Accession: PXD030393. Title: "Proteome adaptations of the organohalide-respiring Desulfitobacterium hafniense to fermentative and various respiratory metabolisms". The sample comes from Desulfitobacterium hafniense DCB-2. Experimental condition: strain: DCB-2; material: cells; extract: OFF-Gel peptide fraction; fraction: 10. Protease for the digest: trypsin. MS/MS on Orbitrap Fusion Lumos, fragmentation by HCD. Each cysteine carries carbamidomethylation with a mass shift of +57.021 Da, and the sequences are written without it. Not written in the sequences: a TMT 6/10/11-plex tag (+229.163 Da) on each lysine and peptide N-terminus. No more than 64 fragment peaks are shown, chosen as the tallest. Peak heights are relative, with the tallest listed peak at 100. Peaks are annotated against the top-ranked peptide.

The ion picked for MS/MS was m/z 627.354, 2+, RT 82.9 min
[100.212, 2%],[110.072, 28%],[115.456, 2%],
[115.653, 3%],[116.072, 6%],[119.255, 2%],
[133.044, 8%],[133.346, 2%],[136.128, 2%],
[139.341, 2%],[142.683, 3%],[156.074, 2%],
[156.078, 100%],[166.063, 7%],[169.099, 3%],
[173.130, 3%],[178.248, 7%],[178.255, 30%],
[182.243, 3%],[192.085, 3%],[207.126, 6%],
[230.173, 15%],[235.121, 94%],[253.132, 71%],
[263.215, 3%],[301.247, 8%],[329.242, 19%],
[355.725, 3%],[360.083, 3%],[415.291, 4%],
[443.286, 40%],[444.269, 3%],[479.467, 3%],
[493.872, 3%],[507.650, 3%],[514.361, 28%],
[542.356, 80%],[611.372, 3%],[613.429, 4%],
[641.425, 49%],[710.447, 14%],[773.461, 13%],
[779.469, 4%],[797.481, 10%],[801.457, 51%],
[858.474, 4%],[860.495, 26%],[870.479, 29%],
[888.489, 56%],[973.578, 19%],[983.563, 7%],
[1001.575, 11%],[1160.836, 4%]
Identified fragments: 156.078 [y1], 253.132 [y2], 329.242 [b1], 443.286 [b2], 542.356 [b3], 641.425 [b4], 801.457 [b5], 888.489 [b6], 1001.575 [b7], 235.121 [y2-H2O], 870.479 [b6-H2O], 983.563 [b7-H2O], 301.247 [a1], 415.291 [a2], 514.361 [a3], 613.429 [a4], 773.461 [a5], 860.495 [a6], 973.578 [a7], 110.072 [imm. H], 133.044 [imm. C(cam)], 230.173 [cleaved tag]
What it could be: {"VNVVCSLPH": "secure"}
PTMs: only the fixed ones | Monoisotopic mass: 1252.6801 Da | Matched intensity: 84% | Backbone bonds with an ion: 8 of 8 | Source protein: Radical SAM domain protein (Dhaf_3861, B8FS89) | Residues: 134-142 | Precursor neutral mass: 1252.693 Da | Order not shown by the fragments: none